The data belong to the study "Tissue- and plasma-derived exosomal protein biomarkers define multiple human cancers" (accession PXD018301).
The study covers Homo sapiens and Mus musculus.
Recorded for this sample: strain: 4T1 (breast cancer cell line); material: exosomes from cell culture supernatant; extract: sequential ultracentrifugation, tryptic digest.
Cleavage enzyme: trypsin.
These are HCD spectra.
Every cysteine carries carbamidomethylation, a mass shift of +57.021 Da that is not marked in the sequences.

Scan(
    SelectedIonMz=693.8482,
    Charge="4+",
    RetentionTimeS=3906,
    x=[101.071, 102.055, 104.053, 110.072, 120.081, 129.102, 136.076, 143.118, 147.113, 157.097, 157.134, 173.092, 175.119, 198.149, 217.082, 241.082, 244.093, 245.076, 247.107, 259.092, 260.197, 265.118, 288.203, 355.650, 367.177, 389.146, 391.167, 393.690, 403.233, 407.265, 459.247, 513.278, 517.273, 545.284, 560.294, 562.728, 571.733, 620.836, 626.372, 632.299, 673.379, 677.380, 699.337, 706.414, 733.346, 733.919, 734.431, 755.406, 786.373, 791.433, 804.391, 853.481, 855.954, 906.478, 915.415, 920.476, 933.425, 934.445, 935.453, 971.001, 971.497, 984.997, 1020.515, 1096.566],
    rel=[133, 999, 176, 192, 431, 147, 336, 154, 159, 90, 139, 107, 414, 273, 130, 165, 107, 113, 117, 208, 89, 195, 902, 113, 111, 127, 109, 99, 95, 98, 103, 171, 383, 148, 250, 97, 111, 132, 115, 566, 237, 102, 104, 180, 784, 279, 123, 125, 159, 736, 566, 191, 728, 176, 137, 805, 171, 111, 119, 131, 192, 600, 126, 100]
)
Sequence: NREILEESLRLLDEEEATDNDLR
Posterior probability: 0.99
Runners-up: none
Mods: none
Mass error: +2.3 ppm
Explained intensity: 64%
Backbone bonds with an ion: 15 of 22
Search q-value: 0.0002
Protein match: Programmed cell death 6-interacting protein (Pdcd6ip, Q9WU78)
Peaks accounted for: 175.119 y1+ | 288.203 y2+ | 403.233 y3+ | 517.273 y4+ | 632.299 y5+ | 733.346 y6+ | 367.177 y6++ | 804.391 y7+ | 933.425 y8+ | 513.278 b4+ | 755.406 b6+ | 620.836 b10++ | 677.380 b11++ | 733.919 b12++ | 791.433 b13++ | 855.954 b14++ | 920.476 b15++ | 984.997 b16++ | 1020.515 b17++ | 786.373 y7-H2O+ | 393.690 y7-H2O++ | 915.415 y8-H2O+ | 173.092 AT internal | 217.082 ES internal | 241.082 EE-H2O internal | 245.076 DE internal | 259.092 EE internal | 102.055 immonium E
Probably co-isolated: PSQMEHAMETMMLTFHR/3 at m/z 692.98, with 459.247 y3+ | 560.294 y4+ | 673.379 y5+ | 935.453 y7+